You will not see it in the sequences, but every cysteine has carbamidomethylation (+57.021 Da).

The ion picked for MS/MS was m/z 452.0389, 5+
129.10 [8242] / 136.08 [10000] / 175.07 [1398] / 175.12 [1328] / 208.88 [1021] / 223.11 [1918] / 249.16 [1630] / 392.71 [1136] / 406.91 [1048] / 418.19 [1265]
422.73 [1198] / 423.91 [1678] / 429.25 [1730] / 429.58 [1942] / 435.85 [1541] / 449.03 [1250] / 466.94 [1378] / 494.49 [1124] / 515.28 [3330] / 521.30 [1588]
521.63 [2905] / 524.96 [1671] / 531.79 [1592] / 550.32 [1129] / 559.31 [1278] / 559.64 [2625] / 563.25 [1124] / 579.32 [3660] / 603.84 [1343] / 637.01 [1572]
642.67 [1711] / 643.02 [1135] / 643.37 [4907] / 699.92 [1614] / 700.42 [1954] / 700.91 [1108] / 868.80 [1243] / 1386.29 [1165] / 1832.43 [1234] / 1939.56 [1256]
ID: DSKSYNYIKKFVERHWR
Chance of being right: 99%
Mods: none | Molecular formula: C104H154N30O27 | Calculated mass: 2255.1600 Da | Mass error: -0.8 ppm | Share of listed intensity explained: 53% | Bond coverage: 9 of 16 | Source protein: Protein LSM12 homolog A-like (LOC113491639, A0A7E5V8A1) | Order not fixed by the main ion series: D1-K3, F11-W16
Peak assignments:
m/z 175.12: y(1)
m/z 515.28: y(7)²⁺
m/z 579.32: y(8)²⁺
m/z 643.37: y(9)²⁺
m/z 429.25: y(9)³⁺
m/z 699.92: y(10)²⁺
m/z 466.94: y(10)³⁺
m/z 521.30: y(11)³⁺
m/z 559.31: y(12)³⁺
m/z 642.67: y(14)³⁺
m/z 418.19: b(4)
m/z 563.25: b(5)-H2O
m/z 175.07: a(2)
m/z 136.08: Imm-Y
m/z 429.58: y(9)³⁺+i
m/z 521.63: y(11)³⁺+i
m/z 700.42: y(10)²⁺+i

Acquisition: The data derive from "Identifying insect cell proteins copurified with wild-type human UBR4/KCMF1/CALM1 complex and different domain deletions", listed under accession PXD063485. The sample is from Trichoplusia ni. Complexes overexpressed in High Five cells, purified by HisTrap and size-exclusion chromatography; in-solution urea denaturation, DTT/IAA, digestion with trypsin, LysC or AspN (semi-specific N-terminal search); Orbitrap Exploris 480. Conditions of this sample: strain: High Five cells; material: purified recombinant human UBR4/KCMF1/CALM1 complex with copurified insect proteins; extract: HisTrap affinity and size-exclusion purification. Enzymatic digestion was performed using Asp-N. How were the spectra acquired? On Orbitrap Exploris 480, using HCD.